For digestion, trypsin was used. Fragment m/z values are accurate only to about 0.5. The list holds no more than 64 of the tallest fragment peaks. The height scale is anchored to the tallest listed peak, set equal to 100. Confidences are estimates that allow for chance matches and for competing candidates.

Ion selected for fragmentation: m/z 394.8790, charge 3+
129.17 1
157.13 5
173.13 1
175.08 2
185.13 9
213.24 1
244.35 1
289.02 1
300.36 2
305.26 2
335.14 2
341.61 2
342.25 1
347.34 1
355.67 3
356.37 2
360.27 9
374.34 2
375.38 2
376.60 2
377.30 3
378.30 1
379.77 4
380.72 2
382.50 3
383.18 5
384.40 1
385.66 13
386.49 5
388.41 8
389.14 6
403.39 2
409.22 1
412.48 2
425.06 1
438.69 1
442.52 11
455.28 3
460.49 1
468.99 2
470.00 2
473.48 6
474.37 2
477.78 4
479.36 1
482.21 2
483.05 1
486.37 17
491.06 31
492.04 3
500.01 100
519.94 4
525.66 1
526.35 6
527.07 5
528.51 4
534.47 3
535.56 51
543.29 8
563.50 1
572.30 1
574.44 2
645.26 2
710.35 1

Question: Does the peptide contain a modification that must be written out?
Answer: No modification to report.

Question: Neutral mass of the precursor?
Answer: The expression (m/z − 1.00728) × 3 evaluates to 1181.615 Da.

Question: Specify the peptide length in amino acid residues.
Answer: Residues: 11.

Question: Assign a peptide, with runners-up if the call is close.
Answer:
#1 LADTHATIANR [0.99]

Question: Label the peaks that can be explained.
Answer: 185.13: b_2, 355.67: b_7^2, 360.27: y_3, 442.52: y_8^2, 455.28: y_4-18, 473.48: y_4, 474.37: y_4 13C, 491.06: y_9-18^2, 500.01: y_9^2, 535.56: y_10^2, 574.44: y_5

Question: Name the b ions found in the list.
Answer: b2 and b7.

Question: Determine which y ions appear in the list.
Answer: y3, y4, y5, y8, y9 and y10.

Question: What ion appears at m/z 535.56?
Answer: The ion y_10^2 gives the peak at m/z 535.56; it corresponds to the last 10 residues (ADTHATIANR), charge 2+.